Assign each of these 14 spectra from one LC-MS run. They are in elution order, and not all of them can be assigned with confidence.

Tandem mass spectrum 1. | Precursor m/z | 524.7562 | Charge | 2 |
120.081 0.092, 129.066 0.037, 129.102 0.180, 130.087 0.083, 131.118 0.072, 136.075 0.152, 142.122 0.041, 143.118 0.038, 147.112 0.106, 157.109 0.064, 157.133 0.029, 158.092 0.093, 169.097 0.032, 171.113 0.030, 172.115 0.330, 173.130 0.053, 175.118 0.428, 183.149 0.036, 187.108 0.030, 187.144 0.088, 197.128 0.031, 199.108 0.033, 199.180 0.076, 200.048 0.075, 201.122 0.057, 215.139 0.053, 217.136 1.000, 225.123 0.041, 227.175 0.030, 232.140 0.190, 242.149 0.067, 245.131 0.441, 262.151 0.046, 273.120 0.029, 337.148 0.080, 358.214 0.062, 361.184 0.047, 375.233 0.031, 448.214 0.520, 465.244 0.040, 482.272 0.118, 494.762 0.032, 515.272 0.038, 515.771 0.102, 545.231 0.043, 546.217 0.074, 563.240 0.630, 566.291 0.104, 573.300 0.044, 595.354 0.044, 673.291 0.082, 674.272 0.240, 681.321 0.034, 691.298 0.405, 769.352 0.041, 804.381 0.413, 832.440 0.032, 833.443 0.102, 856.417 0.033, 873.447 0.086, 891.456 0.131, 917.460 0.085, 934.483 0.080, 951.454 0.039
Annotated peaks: y1-H2O at 157.109, y1-NH3 at 158.092, y1 at 175.118, int(LL-CO) at 199.180, a2 at 217.136, int(LL) at 227.175, y2 at 232.140, int(LQ) at 242.149, b2 at 245.131, y5-H2O^2 at 273.120, y6-H2O^2 at 337.148, b3 at 358.214, y3 at 361.184, y4 at 448.214, y5-H2O at 545.231, y5-NH3 at 546.217, y5 at 563.240, y6-H2O at 673.291, y6-NH3 at 674.272, y6 at 691.298, y7 at 804.381, y8 at 917.460
Candidates, best first: {"MLLQN[Deamidated]SEGR": "99%"}
Modifications: deamidation on N5
Precursor error: -3.9 ppm
Measured neutral mass: 1047.498 Da

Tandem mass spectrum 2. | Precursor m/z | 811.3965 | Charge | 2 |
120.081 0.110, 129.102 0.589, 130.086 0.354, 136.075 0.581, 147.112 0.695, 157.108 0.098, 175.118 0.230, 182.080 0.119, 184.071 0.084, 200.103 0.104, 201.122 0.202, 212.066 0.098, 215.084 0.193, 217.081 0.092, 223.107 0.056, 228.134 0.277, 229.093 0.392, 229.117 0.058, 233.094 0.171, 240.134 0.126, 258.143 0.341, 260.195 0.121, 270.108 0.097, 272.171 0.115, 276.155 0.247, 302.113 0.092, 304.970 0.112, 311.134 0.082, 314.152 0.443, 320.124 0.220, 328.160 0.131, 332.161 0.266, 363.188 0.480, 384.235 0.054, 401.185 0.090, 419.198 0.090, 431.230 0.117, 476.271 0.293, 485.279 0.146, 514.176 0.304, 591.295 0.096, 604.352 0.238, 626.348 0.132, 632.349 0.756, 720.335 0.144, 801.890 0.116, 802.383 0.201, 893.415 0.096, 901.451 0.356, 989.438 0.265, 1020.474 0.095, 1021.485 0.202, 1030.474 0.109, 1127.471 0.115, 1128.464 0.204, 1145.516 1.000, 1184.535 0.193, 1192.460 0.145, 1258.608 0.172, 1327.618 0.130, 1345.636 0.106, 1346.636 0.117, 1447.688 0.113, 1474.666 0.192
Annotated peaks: imm(F) at 120.081, y1-H2O at 129.102, y1-NH3 at 130.086, y1 at 147.112, int(LS) at 201.122, int(SE) at 217.081, int(NL) at 228.134, int(DL) at 229.117, y2-H2O at 258.143, int(PGD) at 270.108, y2 at 276.155, y3 at 363.188, b3 at 384.235, y4 at 476.271, b4 at 485.279, int(PGDED) at 514.176, y5 at 591.295, a5 at 604.352, b5 at 632.349, y6 at 720.335, prec-H2O^2 at 801.890, prec-NH3^2 at 802.383, b8 at 901.451, y9 at 989.438, b10 at 1145.516, b11 at 1258.608, b12-H2O at 1327.618, b12 at 1345.636, b12 13C at 1346.636, b13 at 1474.666
Candidates, best first: {"RNLTFPGDEDLSEK isolated at M+1": "99%"}
Modifications: none
Measured neutral mass: 1620.778 Da (M+1 peak)

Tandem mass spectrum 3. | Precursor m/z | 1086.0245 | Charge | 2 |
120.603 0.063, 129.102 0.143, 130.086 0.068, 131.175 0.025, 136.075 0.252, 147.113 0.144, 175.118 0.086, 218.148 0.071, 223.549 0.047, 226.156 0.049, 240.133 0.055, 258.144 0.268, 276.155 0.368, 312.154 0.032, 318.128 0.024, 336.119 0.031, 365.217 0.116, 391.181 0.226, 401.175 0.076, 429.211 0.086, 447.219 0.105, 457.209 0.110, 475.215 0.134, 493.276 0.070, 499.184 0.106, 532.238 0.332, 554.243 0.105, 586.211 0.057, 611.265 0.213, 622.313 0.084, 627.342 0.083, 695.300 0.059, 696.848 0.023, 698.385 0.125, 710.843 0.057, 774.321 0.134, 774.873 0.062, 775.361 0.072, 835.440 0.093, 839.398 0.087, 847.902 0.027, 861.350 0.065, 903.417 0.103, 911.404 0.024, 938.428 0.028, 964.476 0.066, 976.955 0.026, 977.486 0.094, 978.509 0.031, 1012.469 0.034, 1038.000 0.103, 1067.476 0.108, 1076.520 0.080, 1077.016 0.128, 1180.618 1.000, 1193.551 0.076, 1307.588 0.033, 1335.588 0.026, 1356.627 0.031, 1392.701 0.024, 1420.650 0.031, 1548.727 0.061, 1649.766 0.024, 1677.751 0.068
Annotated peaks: y1-H2O at 129.102, y1-NH3 at 130.086, y1 at 147.113, y2 at 218.148, y3 at 365.217, b3 at 401.175, y4 at 493.276, y5 at 622.313, b5 at 627.342, b6 at 698.385, b12^2 at 710.843, b13^2 at 774.873, b7 at 835.440, b14^2 at 839.398, b15^2 at 903.417, b8 at 964.476, b16^2 at 976.955, y8 at 977.486, b17^2 at 1012.469, prec-H2O^2 at 1076.520, prec-NH3^2 at 1077.016, b10 at 1193.551, b11 at 1307.588, y11 at 1335.588, b12 at 1420.650, b13 at 1548.727, b14 at 1677.751
Candidates, best first: {"ERDILAHENDNLQEQFAK isolated at M+1": "98%"}
Modifications: none
Measured neutral mass: 2170.034 Da (M+1 peak)

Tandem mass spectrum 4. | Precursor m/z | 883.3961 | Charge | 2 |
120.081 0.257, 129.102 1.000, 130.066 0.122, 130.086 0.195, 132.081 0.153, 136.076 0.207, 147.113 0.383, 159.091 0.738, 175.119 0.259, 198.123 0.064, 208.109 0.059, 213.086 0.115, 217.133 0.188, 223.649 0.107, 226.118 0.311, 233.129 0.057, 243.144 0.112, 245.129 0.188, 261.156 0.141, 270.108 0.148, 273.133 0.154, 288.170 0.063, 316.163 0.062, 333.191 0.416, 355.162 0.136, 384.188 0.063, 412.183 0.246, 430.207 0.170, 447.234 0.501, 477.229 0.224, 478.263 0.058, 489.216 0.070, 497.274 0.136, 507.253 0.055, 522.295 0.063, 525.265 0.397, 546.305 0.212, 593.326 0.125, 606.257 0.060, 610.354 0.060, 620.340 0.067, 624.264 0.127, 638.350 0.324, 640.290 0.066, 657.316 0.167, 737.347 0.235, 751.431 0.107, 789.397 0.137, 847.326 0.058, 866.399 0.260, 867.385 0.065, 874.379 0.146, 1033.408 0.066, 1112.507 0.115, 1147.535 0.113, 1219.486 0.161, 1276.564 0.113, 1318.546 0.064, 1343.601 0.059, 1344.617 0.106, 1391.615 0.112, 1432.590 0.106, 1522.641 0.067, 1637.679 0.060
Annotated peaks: y1-H2O at 129.102, y1-NH3 at 130.086, y1 at 147.113, imm(W) at 159.091, b2-NH3 at 226.118, b2 at 243.144, y2-NH3 at 316.163, y2 at 333.191, y3-NH3 at 430.207, y3 at 447.234, b4 at 489.216, y4 at 546.305, y6 at 789.397, b7 at 847.326, prec-NH3^2 at 874.379, b9 at 1033.408, y9 at 1147.535, b10 at 1219.486, y10 at 1276.564, b11 at 1318.546, b12 at 1432.590, y12 at 1522.641
Candidates, best first: {"KNMDENDQ[Deamidated]GWVNWK isolated at M+1": "60%", "KNMDENDQGWVNWK isolated at M+2": "20%", "KNMDEN[Deamidated]DQGWVNWK isolated at M+1": "5%"}
Measured neutral mass: 1764.778 Da (M+1 peak)

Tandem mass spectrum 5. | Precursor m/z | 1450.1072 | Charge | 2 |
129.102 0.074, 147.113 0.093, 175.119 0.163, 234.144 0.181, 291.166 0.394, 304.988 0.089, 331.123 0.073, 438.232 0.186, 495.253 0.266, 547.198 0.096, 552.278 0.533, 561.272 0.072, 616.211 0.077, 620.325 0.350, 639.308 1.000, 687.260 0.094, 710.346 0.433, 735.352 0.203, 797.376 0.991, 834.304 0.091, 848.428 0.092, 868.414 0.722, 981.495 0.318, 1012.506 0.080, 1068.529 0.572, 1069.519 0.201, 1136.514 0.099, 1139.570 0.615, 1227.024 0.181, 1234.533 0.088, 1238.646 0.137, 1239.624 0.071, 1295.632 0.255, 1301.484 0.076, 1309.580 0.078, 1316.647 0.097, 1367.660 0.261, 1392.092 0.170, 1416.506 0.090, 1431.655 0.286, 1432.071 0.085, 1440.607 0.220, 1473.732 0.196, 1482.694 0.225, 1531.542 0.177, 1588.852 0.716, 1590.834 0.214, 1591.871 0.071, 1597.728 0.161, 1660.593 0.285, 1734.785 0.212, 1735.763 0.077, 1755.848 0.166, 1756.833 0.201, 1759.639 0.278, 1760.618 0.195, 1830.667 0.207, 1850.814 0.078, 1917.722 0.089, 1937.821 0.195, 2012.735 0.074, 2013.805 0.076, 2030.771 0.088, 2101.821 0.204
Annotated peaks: y1-H2O at 129.102, y1 at 147.113, y2 at 234.144, y3 at 291.166, b3 at 331.123, y4 at 438.232, y5 at 495.253, b5 at 547.198, y6 at 552.278, b6-H2O at 616.211, y7 at 639.308, b7-H2O at 687.260, y8 at 710.346, y9 at 797.376, b8 at 834.304, y10 at 868.414, y11 at 981.495, y12 at 1068.529, y13 at 1139.570, y25^2 at 1227.024, y14 at 1238.646, b12 at 1301.484, y15 at 1367.660, y28^2 at 1392.092, b13 at 1416.506, prec-H2O^2 at 1440.607, y16 at 1482.694, b14 at 1531.542, y17 at 1597.728, b15 at 1660.593, y18 at 1734.785, b16 at 1759.639, b17 at 1830.667, b18 at 1917.722, b19 at 2030.771, b20 at 2101.821
Candidates, best first: {"DSQDTSAEQSDHDDEVASLASASGGFGSK isolated at M+1": "99%"}
Modifications: none
Measured neutral mass: 2898.200 Da (M+1 peak)

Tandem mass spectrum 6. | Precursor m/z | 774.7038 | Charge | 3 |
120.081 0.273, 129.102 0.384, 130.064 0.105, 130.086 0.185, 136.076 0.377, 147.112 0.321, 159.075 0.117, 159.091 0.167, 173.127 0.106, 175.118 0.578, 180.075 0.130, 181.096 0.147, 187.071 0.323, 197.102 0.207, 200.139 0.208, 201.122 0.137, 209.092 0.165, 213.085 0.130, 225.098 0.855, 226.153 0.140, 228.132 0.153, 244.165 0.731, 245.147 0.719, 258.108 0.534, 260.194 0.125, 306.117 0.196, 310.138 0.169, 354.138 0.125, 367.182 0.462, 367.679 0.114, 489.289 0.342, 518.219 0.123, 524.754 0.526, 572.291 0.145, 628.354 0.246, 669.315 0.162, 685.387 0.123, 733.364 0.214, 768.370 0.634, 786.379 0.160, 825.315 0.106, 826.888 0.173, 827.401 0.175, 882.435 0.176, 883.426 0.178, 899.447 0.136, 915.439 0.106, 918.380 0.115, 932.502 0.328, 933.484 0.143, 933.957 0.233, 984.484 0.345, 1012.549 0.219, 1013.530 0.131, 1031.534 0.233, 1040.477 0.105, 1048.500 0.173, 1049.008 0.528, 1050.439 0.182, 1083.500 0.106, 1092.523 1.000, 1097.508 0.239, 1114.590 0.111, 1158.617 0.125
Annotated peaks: imm(Y) at 136.076, int(TG) at 159.075, int(LS-CO) at 173.127, y1 at 175.118, a2 at 197.102, int(NI-CO) at 200.139, int(LS) at 201.122, b2 at 225.098, int(NI) at 228.132, y4^2 at 245.147, b3 at 354.138, y6^2 at 367.182, y4 at 489.289, y9^2 at 524.754, b6 at 669.315, y6 at 733.364, prec-H2O^3 at 768.370, y14^2 at 826.888, b8 at 882.435, y8-NH3 at 918.380, y16^2 at 933.957, y17^2 at 984.484, y9 at 1048.500, y18^2 at 1049.008, y19^2 at 1092.523
Candidates, best first: {"HSETTLVNIYDLSDEDTGRR isolated at M+1": "99%"}
Modifications: none
Measured neutral mass: 2321.090 Da (M+1 peak)

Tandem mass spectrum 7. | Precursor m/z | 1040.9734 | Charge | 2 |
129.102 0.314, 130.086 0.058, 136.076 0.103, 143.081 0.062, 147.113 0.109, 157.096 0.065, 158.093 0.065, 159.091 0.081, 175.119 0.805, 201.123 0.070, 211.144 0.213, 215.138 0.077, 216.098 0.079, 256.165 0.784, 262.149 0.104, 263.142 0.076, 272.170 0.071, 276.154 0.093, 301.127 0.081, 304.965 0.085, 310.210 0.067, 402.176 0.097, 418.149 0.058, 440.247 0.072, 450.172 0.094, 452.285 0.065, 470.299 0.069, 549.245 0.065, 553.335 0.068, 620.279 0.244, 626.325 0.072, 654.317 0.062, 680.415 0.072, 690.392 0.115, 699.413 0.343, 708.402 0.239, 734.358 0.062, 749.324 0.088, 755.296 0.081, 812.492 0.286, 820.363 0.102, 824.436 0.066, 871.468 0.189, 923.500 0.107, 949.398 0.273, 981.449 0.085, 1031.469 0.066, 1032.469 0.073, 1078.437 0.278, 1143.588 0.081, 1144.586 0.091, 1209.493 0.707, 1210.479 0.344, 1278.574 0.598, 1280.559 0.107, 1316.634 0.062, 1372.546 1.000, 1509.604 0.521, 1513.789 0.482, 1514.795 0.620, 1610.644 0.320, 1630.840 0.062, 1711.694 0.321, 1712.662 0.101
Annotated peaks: imm(Y) at 136.076, b2 at 143.081, y1-NH3 at 158.093, y1 at 175.119, int(LT) at 215.138, b3 at 256.165, int(HY) at 301.127, int(THY) at 402.176, y3 at 450.172, b5-H2O at 452.285, b5 at 470.299, y4 at 549.245, b6-H2O at 553.335, y5 at 620.279, b7-H2O at 690.392, b7 at 708.402, y6 at 749.324, y12^2 at 755.296, y7 at 820.363, b8 at 871.468, y8 at 949.398, prec-H2O^2 at 1031.469, y9 at 1078.437, y10 at 1209.493, y11 at 1372.546, y12 at 1509.604, y13 at 1610.644, y14 at 1711.694
Candidates, best first: {"AALLTTHYMEEAEAVC[Carbamidomethyl]DR isolated at M+1": "99%"}
Modifications: carbamidomethylation on C16
Measured neutral mass: 2079.932 Da (M+1 peak)

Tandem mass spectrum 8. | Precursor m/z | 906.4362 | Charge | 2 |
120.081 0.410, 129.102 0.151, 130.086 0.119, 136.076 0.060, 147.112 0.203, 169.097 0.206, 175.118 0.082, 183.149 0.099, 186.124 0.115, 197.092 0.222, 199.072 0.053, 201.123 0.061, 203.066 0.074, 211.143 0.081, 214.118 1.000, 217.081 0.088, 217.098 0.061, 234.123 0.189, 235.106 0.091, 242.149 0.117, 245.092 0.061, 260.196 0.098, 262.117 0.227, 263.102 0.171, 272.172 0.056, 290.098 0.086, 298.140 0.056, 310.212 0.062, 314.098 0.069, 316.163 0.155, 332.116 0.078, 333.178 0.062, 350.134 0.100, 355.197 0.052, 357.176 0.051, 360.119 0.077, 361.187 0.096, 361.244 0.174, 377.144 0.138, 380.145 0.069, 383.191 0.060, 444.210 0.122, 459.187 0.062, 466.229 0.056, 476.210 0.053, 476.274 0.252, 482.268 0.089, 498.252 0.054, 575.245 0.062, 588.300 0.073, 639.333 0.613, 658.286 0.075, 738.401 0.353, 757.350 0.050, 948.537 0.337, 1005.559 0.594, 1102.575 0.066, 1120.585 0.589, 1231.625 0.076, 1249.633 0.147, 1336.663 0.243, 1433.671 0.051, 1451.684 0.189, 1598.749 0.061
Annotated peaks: imm(F) at 120.081, y1-H2O at 129.102, y1-NH3 at 130.086, imm(Y) at 136.076, y1 at 147.112, int(PI-CO) at 183.149, a2 at 186.124, b2-NH3 at 197.092, int(SE-H2O) at 199.072, int(DS) at 203.066, int(PI) at 211.143, b2 at 214.118, int(SE) at 217.081, int(NF-CO) at 234.123, int(FD-CO) at 235.106, y2 at 260.196, int(NF) at 262.117, int(FD) at 263.102, int(PIV) at 310.212, int(FDS) at 350.134, b3 at 361.187, y3 at 361.244, int(NFD) at 377.144, int(YDT) at 380.145, int(N[Deamidated]GPI) at 383.191, b4-NH3 at 459.187, b4 at 476.210, y4 at 476.274, int(PIVYD) at 588.300, y5 at 639.333, y6 at 738.401, y8 at 948.537, y9 at 1005.559, y10-H2O at 1102.575, y10 at 1120.585, y11-H2O at 1231.625, y11 at 1249.633, y12 at 1336.663, y13-H2O at 1433.671, y13 at 1451.684, y14 at 1598.749
Candidates, best first: {"VNFDSEN[Deamidated]GPIVYDTLK": "99%"}
Modifications: deamidation on N7
Precursor error: -2.6 ppm
Measured neutral mass: 1810.858 Da

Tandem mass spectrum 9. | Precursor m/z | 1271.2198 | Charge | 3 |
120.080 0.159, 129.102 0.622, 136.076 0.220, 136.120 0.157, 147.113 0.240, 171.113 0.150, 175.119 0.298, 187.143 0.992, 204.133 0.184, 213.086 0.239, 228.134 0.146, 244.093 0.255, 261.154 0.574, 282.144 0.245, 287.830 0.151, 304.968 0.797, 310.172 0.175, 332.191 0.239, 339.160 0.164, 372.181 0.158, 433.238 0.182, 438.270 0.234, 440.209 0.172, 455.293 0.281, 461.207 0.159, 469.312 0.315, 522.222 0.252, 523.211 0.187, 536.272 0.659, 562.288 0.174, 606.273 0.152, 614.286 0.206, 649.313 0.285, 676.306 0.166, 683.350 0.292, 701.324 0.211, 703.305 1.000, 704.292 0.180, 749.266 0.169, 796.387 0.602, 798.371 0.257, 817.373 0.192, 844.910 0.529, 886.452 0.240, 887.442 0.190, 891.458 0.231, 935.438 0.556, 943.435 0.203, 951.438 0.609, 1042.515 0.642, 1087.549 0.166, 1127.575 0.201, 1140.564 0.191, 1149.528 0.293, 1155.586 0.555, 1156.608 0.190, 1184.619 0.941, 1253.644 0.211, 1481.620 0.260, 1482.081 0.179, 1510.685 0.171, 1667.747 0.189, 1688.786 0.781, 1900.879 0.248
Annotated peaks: imm(F) at 120.080, y1-H2O at 129.102, imm(Y) at 136.076, y1 at 147.113, int(GLG) at 228.134, y2 at 261.154, b3-H2O at 282.144, b4-H2O at 339.160, y3-NH3 at 372.181, y5 at 683.350, b7-H2O at 703.305, b7-NH3 at 704.292, y13^2 at 796.387, y6 at 798.371, b8-NH3 at 817.373, y14^2 at 844.910, y7 at 935.438, y9 at 1149.528, y14 at 1688.786, y16 at 1900.879
Candidates, best first: {"EGLGSNYLGGC[Carbamidomethyl]SPTEEEEPDPTNLNVDHDFFQNK isolated at M+2": "90%"}
Modifications: carbamidomethylation on C11
Measured neutral mass: 3810.638 Da (M+2 peak)

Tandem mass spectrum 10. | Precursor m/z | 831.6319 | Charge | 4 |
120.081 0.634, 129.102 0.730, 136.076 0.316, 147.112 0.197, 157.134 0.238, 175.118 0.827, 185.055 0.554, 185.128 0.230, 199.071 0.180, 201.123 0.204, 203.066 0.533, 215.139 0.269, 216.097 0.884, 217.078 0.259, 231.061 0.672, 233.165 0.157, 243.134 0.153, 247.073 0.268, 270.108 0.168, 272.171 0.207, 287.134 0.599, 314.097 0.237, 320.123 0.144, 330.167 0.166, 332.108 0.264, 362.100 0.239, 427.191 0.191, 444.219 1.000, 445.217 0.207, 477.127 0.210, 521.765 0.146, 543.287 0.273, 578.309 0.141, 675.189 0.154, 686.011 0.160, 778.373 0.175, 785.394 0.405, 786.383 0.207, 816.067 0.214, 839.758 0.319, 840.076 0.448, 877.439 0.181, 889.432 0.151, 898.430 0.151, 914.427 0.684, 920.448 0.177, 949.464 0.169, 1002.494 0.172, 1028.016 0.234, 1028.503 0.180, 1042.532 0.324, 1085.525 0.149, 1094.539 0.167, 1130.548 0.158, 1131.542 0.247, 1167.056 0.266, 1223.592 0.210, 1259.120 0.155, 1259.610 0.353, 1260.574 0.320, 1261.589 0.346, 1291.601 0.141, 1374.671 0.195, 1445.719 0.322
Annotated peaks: imm(Y) at 136.076, int(IA-CO) at 157.134, y1 at 175.118, int(IA) at 185.128, a2 at 203.066, int(EI-CO) at 215.139, b2 at 231.061, int(EI) at 243.134, int(DM) at 247.073, int(PGD) at 270.108, int(DSE-H2O) at 314.097, int(SEI) at 330.167, int(DSE) at 332.108, b3 at 362.100, y4-NH3 at 427.191, y4 at 444.219, b4 at 477.127, y9^2 at 521.765, y5 at 543.287, y10^2 at 578.309, b6-H2O at 675.189, y19^3 at 778.373, y7 at 785.394, y20^3 at 816.067, y21^3 at 839.758, y22^3 at 877.439, y8 at 914.427, y23^3 at 920.448, y24^3 at 949.464, y17^2 at 1028.016, y9 at 1042.532, y18^2 at 1085.525, y19^2 at 1167.056, y20^2 at 1223.592, y21^2 at 1259.120, b21-H2O^2 at 1260.574
Candidates, best first: {"DDMDSEIAIYDGRWEIEELKENQVPGDR isolated at M+1": "99%"}
Modifications: none
Measured neutral mass: 3322.498 Da (M+1 peak)

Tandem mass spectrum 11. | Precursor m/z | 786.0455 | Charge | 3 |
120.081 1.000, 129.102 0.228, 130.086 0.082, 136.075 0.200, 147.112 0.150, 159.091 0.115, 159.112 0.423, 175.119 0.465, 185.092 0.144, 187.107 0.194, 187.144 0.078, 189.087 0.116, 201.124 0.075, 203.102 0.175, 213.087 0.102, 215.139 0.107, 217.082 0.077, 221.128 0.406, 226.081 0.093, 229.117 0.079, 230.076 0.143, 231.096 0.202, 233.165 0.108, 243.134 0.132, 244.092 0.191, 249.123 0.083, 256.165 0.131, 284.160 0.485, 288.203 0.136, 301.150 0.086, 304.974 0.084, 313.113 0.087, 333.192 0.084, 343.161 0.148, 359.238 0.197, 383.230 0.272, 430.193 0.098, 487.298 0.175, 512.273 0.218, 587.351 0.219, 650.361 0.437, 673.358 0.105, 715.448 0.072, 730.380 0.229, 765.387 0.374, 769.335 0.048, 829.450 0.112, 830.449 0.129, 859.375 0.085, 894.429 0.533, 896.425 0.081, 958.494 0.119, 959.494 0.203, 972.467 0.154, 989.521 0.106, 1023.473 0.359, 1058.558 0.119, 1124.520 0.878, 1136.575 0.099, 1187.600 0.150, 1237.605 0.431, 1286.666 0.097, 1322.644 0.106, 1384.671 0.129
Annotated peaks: imm(F) at 120.081, imm(Y) at 136.075, a2 at 159.112, y1 at 175.119, b2 at 187.107, int(IT-CO) at 187.144, int(ES-CO) at 189.087, int(SL) at 201.124, int(TE-CO) at 203.102, int(TE-H2O) at 213.087, int(IT) at 215.139, int(ES) at 217.082, int(NE-H2O) at 226.081, int(LN[Deamidated]) at 229.117, int(N[Deamidated]N) at 230.076, int(TE) at 231.096, int(NE) at 244.092, y2 at 288.203, b3 at 301.150, int(VNE) at 343.161, y3 at 359.238, b4 at 430.193, y4 at 487.298, y5 at 650.361, y6 at 765.387, b8 at 859.375, y7 at 894.429, b9 at 972.467, y8 at 1023.473, y9 at 1124.520, y10 at 1237.605, y11 at 1384.671
Candidates, best first: {"SVNESLN[Deamidated]NLFITEEDYQALR": "55%", "SVNESLNN[Deamidated]LFITEEDYQALR": "40%"}
Measured neutral mass: 2355.115 Da

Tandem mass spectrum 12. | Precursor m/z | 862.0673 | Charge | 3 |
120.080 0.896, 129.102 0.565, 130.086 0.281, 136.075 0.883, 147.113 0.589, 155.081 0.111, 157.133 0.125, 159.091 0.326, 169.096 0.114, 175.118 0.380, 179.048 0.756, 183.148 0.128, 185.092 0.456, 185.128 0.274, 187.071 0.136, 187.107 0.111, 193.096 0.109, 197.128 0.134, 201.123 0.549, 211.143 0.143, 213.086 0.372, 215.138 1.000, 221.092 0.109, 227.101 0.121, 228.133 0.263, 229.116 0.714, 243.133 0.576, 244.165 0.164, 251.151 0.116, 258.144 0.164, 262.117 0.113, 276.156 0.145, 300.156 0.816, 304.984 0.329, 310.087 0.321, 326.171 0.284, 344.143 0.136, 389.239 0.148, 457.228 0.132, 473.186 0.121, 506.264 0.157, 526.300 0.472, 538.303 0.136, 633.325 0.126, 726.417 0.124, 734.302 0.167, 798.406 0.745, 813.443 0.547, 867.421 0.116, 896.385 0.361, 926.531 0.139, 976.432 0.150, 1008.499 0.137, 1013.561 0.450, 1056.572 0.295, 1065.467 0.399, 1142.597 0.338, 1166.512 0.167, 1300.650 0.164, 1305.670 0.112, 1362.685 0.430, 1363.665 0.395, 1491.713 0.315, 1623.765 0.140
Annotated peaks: imm(F) at 120.080, y1-H2O at 129.102, y1-NH3 at 130.086, imm(Y) at 136.075, y1 at 147.113, int(EG) at 187.071, int(GY-CO) at 193.096, int(SL) at 201.123, a2 at 215.138, int(GY) at 221.092, int(VQ) at 228.133, b2 at 243.133, int(LH) at 251.151, y2-H2O at 258.144, int(FN) at 262.117, y2 at 276.156, y3 at 389.239, b4 at 473.186, y4 at 526.300, y6 at 726.417, b6 at 734.302, y7 at 813.443, y8 at 926.531, y9 at 1013.561, y10 at 1142.597, y11 at 1305.670, y12 at 1362.685, y13 at 1491.713
Candidates, best first: {"LEDDFNVQMEGYESLSSLHLEK isolated at M+1": "99%"}
Modifications: none
Measured neutral mass: 2583.180 Da (M+1 peak)

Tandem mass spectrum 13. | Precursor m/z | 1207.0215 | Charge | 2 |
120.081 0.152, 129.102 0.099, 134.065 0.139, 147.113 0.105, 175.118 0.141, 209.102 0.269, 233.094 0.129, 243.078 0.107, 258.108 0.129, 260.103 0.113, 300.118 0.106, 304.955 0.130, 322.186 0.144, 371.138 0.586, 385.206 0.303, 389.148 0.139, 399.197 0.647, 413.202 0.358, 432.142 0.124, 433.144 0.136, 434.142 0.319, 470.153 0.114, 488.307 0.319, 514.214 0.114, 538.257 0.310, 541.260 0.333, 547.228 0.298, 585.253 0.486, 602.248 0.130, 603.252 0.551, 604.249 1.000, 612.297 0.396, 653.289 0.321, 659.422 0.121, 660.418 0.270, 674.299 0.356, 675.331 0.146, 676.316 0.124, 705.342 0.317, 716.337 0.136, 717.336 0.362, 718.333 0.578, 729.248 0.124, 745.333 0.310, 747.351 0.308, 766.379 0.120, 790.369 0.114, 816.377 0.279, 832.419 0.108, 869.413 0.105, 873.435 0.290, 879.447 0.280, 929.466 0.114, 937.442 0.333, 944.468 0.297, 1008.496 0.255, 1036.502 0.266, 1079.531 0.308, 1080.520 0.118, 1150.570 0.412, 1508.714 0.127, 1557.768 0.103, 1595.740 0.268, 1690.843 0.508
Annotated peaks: imm(F) at 120.081, a2 at 233.094, b2-H2O at 243.078, b3-H2O at 371.138, b3 at 389.148, y4 at 399.197, b6-H2O at 729.248, y7 at 790.369, y8 at 937.442, y9 at 1036.502, y13 at 1508.714, y14 at 1595.740
Candidates, best first: {"EMQENDASMQNVVFDYLHATA": "90%"}
Modifications: none
Precursor error: -3.2 ppm
Measured neutral mass: 2412.028 Da

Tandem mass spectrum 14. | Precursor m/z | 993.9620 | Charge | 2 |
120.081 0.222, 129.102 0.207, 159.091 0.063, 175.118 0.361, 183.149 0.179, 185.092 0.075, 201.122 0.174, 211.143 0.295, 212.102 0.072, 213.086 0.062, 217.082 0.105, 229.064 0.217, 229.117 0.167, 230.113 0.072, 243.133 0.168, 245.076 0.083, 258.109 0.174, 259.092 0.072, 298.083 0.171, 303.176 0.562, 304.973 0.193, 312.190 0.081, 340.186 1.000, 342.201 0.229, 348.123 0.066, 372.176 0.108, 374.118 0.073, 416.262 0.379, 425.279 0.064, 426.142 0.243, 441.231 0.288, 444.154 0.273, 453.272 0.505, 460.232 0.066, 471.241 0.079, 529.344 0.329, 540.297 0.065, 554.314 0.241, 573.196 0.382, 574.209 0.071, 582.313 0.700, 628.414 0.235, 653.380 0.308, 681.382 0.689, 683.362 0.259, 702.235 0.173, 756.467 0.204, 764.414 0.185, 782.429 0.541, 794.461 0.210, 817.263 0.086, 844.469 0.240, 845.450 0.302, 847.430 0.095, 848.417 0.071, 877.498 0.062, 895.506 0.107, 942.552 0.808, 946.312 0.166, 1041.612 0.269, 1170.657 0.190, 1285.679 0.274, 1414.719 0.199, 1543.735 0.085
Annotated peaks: imm(W) at 159.091, y1 at 175.118, b2 at 229.064, b3-H2O at 298.083, y3 at 303.176, int(EED) at 374.118, y4 at 416.262, b4-H2O at 426.142, b4 at 444.154, y5 at 529.344, b5 at 573.196, y6 at 628.414, b6 at 702.235, y7 at 756.467, b7 at 817.263, y8 at 942.552, b8 at 946.312, y9 at 1041.612, y10 at 1170.657, y11 at 1285.679, y12 at 1414.719
Candidates, best first: {"MN[Ammonia-loss]SQEEDEVWQVIIGAR": "70%"}
Measured neutral mass: 1985.909 Da

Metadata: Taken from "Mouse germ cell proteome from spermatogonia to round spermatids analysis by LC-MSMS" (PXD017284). The origin of the sample is Mus musculus. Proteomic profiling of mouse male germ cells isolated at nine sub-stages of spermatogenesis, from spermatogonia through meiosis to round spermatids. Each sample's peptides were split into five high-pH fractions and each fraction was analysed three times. Enzymatic digestion was performed using trypsin. Instrument: Q Exactive HF (fragmentation by HCD).